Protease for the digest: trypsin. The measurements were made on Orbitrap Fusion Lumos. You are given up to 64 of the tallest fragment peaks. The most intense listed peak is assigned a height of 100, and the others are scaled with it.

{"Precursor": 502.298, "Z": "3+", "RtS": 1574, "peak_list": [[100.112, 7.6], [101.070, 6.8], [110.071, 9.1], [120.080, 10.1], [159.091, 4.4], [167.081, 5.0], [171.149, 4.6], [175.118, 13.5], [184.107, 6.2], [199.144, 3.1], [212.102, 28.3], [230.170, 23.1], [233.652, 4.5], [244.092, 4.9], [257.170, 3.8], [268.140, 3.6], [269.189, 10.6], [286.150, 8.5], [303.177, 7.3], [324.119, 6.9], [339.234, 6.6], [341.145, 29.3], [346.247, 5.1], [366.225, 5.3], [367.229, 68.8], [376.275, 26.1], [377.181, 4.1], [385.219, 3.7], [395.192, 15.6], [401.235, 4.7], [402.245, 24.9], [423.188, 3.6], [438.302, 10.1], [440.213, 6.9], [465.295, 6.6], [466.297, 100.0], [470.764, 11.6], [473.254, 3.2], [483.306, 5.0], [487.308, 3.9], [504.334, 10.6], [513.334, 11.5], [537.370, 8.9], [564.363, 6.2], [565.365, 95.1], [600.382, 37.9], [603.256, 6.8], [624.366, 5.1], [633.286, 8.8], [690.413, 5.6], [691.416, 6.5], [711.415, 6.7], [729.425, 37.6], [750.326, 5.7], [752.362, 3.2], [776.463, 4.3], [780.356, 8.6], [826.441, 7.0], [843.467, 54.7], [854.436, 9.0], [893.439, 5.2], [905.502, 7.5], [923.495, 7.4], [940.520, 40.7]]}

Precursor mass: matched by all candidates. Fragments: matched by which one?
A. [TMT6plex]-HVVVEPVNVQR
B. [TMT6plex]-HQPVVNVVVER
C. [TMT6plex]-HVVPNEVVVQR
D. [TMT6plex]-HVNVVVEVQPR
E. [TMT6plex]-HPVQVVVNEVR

C

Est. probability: 0.99
Ion assignments: b2 466.297 | b3 565.365 | b1 367.229 | y7 843.467 | y8 940.520 | y5 600.382 | y6 729.425 | int(PNE) 341.145 | int(PN) 212.102 | y3 402.245 | cleaved tag 230.170 | y1 175.118 | y8^2 470.764 | a2 438.302 | immonium H 110.071 | a3 537.370 | y2-NH3 286.150 | b6 905.502 | y8-NH3 923.495 | y2 303.177 | y7-NH3 826.441 | int(VPNE) 440.213 | immonium Q 101.070 | y6-H2O 711.415 | a1 339.234 | int(PN-CO) 184.107 | y4-H2O 483.306 | int(NE) 244.092 | int(VV-CO) 171.149 | b2^2 233.652 | b5 776.463 | y3-NH3 385.219 | int(VV) 199.144